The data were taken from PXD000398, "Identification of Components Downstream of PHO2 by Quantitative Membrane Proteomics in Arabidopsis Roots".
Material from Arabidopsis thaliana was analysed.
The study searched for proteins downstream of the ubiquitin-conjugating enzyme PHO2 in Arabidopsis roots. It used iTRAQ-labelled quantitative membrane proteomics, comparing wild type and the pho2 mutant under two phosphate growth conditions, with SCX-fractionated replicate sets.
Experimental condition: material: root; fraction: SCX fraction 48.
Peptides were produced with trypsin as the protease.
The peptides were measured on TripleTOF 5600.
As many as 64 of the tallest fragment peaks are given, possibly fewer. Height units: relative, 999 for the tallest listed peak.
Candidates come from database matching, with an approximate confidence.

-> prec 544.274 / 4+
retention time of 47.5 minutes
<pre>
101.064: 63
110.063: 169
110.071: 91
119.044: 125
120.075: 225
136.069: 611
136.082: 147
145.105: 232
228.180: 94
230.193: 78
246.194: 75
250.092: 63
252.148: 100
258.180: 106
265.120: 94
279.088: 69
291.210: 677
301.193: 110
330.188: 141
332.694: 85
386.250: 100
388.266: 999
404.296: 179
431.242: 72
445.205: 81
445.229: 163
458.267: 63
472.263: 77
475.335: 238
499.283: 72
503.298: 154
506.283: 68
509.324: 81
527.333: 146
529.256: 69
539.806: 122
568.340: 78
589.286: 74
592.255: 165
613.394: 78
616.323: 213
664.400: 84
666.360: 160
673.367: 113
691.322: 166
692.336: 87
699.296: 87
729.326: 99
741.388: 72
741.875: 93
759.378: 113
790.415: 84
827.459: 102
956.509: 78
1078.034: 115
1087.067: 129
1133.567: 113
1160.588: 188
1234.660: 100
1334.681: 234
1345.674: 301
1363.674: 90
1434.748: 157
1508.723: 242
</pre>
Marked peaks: 110.071 imm(H); 252.148 y3++; 291.210 y1; 332.694 b5++; 388.266 y2; 503.298 y3; 509.324 b4-H2O; 527.333 b4; 616.323 b10++; 664.400 b5; 666.360 y4; 827.459 b6; 956.509 b7; 1160.588 b9; 1345.674 b11; 1508.723 b12
Candidate peptides:
- [iTRAQ4plex]-IPTAHYEFGANYYDPK[iTRAQ4plex], probability 0.99
Modifications: an iTRAQ 4-plex tag on the N-terminus and an iTRAQ 4-plex tag on K16
Molecular formula: C97[13C]6H144N22[15N]2O28
Calculated mass: 2173.0724 Da
Backbone bonds with an ion: 11 of 15
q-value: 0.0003